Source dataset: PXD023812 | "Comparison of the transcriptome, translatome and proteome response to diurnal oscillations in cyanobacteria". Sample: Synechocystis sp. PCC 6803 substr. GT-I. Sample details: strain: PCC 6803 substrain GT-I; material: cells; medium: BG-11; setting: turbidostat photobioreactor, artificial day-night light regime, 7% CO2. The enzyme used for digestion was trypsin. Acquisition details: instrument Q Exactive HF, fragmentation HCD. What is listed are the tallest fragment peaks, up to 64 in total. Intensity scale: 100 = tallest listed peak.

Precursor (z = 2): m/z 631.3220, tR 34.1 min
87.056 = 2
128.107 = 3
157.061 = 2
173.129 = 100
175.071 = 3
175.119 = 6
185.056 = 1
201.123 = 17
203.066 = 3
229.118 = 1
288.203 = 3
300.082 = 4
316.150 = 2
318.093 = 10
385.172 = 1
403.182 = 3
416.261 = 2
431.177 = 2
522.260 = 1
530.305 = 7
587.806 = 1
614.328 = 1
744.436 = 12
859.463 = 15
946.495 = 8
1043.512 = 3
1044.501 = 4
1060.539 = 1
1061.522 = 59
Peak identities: 173.129 is a2+, 1061.522 is y9+, 201.123 is b2+, 859.463 is y7+, 744.436 is y6+, 318.093 is internal-N(deam)SD, 946.495 is y8+, 530.305 is y4+, 175.119 is y1+, 1044.501 is y9-NH3+, 300.082 is internal-N(deam)SD-H2O, 203.066 is internal-N(deam)S, 175.071 is internal-N(deam)S-CO, 288.203 is y2+, 403.182 is b4+, 1043.512 is y9-H2O+, 87.056 is imm N, 431.177 is internal-IN(deam)SD, 416.261 is y3+, 316.150 is b3+, 385.172 is b4-H2O+, 587.806 is y10++, 229.118 is internal-IN(deam), 522.260 is y9-H2O++, 185.056 is internal-N(deam)S-H2O, 614.328 is y5-NH3+
Leading candidate: SIN(deam)SDITNQIR - very strong, 99%
Modified residues: deamidation on N3
Chemical formula: C51H88N16O21
Monoisotopic mass: 1260.6310 Da
Intensity explained: 98%
Bonds covered: 9 of 10
Species: Synechocystis sp.
Measured neutral mass: 1260.629 Da